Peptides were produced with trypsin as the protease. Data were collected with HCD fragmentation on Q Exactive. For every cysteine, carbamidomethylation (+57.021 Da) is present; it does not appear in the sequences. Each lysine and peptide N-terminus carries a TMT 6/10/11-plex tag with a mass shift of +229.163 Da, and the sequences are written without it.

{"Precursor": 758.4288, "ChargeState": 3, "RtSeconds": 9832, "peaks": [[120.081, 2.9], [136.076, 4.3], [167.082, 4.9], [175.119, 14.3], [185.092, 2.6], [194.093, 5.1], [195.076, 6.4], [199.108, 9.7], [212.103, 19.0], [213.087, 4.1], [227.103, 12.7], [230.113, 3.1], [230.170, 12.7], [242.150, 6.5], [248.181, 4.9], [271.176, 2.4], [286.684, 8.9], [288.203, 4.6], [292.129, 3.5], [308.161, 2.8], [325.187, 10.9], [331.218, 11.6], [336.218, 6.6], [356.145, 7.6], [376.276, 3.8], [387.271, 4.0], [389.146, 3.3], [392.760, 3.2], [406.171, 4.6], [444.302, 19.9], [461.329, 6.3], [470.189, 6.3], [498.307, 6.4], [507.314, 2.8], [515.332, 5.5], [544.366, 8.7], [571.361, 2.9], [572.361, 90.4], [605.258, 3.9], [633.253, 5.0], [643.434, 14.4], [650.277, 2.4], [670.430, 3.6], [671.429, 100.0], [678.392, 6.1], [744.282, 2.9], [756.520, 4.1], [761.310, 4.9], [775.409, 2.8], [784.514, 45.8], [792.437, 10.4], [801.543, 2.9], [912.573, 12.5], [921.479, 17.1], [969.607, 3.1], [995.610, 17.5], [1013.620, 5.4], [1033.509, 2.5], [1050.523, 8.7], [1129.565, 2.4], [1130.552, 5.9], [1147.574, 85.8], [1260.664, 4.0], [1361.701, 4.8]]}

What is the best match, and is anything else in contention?
TLQVLQTLPEENYQVLR
Confidence: very high, 99%
Other possibilities: n/a

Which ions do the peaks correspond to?
136.076 imm. Y, 175.119 y1+, 199.108 int(PE-CO), 212.103 int(QT-H2O), 227.103 int(PE), 230.113 int(QT), 230.170 whole tag, 242.150 int(LQ), 271.176 y2-NH3+, 288.203 y2+, 292.129 int(YQ), 331.218 b1+, 356.145 int(PEE), 387.271 y3+, 406.171 int(NYQ), 444.302 b2+, 470.189 int(PEEN), 498.307 y4-NH3+, 515.332 y4+, 544.366 a3+, 572.361 b3+, 633.253 int(PEENY), 643.434 a4+, 671.429 b4+, 678.392 y5+, 756.520 a5+, 761.310 int(PEENYQ), 775.409 y6-NH3+, 784.514 b5+, 792.437 y6+, 912.573 b6+, 921.479 y7+, 995.610 b7-H2O+, 1013.620 b7+, 1050.523 y8+, 1129.565 y9-H2O+, 1130.552 y9-NH3+, 1147.574 y9+, 1260.664 y10+, 1361.701 y11+